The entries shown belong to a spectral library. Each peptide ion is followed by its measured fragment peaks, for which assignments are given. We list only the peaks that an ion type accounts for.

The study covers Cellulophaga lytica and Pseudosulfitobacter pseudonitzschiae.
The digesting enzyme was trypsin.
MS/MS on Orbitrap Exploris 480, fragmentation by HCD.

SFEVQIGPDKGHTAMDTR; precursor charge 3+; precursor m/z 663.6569
101.0713	41	imm. Q
102.0554	38	imm. E
120.0806	59	imm. F
175.1190	50	y1
201.1236	53	int. EV-CO
207.1129	858	a2
211.1073	51	int. EV-H2O
228.1345	117	int. VQ
229.1185	36	int. EV
235.1079	525	b2
249.1236	55	int. FE-CO
270.1093	43	int. GPD
276.1668	999	y2
277.1187	65	int. FE
339.1651	73	int. EVQ-H2O
357.1764	100	int. EVQ
364.1502	626	b3
398.2026	56	int. GPDK
416.1935	32	y7(2+)
435.2250	45	a4
445.2082	34	b4-H2O
463.2197	176	b4
508.7513	115	y9(2+)
522.2364	42	y4
573.2672	39	b5-H2O
591.2755	96	b5
593.2725	139	y5
614.7909	183	y11(2+)
634.2982	128	y12-H2O(2+)
643.3017	951	y12(2+)
694.3199	184	y6
699.8434	519	y13(2+)
704.3645	48	b6
754.8696	189	y14-H2O(2+)
755.3625	494	y14-NH3(2+)
763.8739	310	y14(2+)
804.4052	35	y15-H2O(2+)
813.4087	343	y15(2+)
831.3818	90	y7
857.4044	64	b16(2+)
868.9211	71	y16-H2O(2+)
869.4249	115	y16-H2O(2+) 13C
877.9310	273	y16(2+)
888.3989	213	y8
1016.4935	79	y9
1285.5928	105	y12
Confidence: confident, 99%

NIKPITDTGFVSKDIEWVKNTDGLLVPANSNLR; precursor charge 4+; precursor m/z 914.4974
120.0807	43	imm. F
183.1492	62	int. PI-CO
186.0873	53	int. AN
200.1396	175	a2
211.1437	33	int. PI
228.1349	84	b2
386.2094	252	y7(2+)
435.7431	38	y8(2+)
603.3236	39	y5
674.3603	43	y6
771.4117	999	y7
806.4451	38	y15(2+)
834.7662	44	b22(3+)
853.4549	66	y8-NH3
870.4810	208	y8
879.9657	62	b16(2+)
940.5094	39	b9
973.0082	44	b17(2+)
983.5659	135	y9
1022.5444	108	b18(2+)
1087.5758	37	b10
1100.5797	148	y30(3+)
1153.6750	73	y11
1186.6407	33	b11
1268.6960	32	y12
1442.7776	33	b26(2+)
Confidence: confident, 99%